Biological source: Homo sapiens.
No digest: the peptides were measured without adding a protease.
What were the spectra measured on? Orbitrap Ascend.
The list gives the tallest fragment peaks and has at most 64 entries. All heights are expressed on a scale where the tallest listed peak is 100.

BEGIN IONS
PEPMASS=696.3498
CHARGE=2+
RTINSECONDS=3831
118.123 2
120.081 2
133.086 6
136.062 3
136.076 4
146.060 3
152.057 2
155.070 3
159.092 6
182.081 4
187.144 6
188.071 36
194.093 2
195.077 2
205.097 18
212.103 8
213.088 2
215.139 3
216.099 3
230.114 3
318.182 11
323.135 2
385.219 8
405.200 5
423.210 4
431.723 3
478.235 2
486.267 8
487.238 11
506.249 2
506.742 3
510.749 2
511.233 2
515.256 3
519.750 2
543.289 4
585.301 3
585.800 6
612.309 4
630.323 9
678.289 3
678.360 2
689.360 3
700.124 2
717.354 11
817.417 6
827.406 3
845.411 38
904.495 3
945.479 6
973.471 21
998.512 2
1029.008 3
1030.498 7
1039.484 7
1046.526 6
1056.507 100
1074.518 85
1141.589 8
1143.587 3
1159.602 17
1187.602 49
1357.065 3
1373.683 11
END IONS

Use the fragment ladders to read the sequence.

A neutral mass of 1390.685 Da follows from the precursor at m/z 696.3498 with charge 2+.

b series, read from the N-terminus, beginning at a proton (1.007):
b? 385.219: +384.212 = a stretch of undetermined residues
b? 486.267: +101.048 = T
b? 543.289: +57.022 = G
b? 630.323: +87.034 = S
b? 717.354: +87.031 = S
b? 845.411: +128.057 = Q
b? 973.471: +128.060 = Q
b? 1074.518: +101.047 = T
b? 1187.602: +113.084 = L/I
From: last b ion; to: whole peptide (MH+ - H2O); difference: 186.08 = W

What the steps support is [384.212]TGSSQQTLW; they leave the rest open. L = Leu or Ile.

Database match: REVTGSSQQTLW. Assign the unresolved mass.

384.212: REV, 384.212 by calculation
The peptide's calculated mass is 1390.684 Da.

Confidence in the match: 99%
Matched peaks:
1056.51,b10-H2O
1074.52,b10
1187.60,b11
845.41,b8
973.47,b9
205.10,y1
1159.60,a11
717.35,b7
318.18,y2
487.24,b9^2+
630.32,b6
385.22,b3
486.27,b4
212.10,internal QT-H2O
1046.53,a10
945.48,a9
817.42,a8
159.09,immonium W
187.14,internal TL-CO
543.29,b5
423.21,b8^2+
612.31,b6-H2O
827.41,b8-H2O
585.30,b11-H2O^2+
215.14,internal TL
216.10,internal SQ
230.11,internal QT
689.36,a7
478.24,b9-H2O^2+